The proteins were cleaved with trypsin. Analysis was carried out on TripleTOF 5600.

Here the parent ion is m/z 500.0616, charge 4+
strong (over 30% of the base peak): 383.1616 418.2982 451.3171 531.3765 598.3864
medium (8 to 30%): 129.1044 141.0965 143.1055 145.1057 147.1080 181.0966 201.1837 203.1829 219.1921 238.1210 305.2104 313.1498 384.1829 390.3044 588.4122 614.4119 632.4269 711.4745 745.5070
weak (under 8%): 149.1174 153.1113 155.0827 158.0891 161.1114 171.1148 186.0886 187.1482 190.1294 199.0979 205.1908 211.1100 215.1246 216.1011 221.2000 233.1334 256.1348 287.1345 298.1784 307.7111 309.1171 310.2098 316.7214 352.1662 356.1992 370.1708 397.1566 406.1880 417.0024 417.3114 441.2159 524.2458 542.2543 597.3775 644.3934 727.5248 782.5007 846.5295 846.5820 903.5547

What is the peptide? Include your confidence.
(+304.21)-IITLTGPTNAIFK(+304.21) [firm, 99%]

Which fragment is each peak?
- internal-GP, 155.0827
- internal-NA, 186.0886
- internal-TNA, 287.1345
- intact tag, 305.2104
- internal-PTN, 313.1498
- internal-GPTN, 370.1708
- a1, 390.3044
- b1, 418.2982
- y1, 451.3171
- b2, 531.3765
- y2, 598.3864
- b3-H2O, 614.4119
- b3, 632.4269
- y3, 711.4745
- b4, 745.5070
- y4, 782.5007

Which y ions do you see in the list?
y1, y2, y3 and y4.

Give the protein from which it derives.
Poly(rC)-binding protein 1 (PCBP1, Q15365), residues 58 to 70.